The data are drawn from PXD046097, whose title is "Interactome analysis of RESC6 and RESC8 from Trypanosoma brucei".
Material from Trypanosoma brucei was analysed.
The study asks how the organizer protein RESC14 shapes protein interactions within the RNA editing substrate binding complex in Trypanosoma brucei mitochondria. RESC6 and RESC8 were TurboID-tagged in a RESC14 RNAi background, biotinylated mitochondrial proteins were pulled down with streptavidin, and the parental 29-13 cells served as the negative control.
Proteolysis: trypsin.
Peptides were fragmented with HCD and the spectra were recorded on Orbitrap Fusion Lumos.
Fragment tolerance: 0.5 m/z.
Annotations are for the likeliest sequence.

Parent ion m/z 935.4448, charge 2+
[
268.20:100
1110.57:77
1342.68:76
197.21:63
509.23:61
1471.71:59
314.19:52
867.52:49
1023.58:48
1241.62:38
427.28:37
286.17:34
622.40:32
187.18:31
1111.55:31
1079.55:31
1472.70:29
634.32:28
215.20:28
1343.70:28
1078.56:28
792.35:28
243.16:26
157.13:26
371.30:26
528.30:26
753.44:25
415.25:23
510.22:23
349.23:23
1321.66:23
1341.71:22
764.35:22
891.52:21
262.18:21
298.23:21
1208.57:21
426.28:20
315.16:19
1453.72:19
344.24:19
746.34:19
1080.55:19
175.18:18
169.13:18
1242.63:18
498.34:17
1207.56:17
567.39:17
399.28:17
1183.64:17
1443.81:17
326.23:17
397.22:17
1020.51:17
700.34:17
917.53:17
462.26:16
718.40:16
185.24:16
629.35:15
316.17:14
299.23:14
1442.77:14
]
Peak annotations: 187.18 a2, 197.21 b2-H2O, 215.20 b2, 262.18 y2, 268.20 b3-H2O, 286.17 b3, 349.23 y3, 371.30 a4, 399.28 b4, 509.23 y4, 510.22 y4 isotope, 528.30 b5, 622.40 y5, 629.35 b6, 753.44 y6, 867.52 y7, 1023.58 y9, 1110.57 y10, 1111.55 y10 isotope, 1241.62 y11, 1242.63 y11 isotope, 1342.68 y12, 1453.72 y13-H2O, 1471.71 y13, 1472.70 y13 isotope
Top candidate: LTAIETMSGVNMLC[+57.0215]SDK
Assignment confidence: 99%
Backbone bonds with an ion: 13 of 16; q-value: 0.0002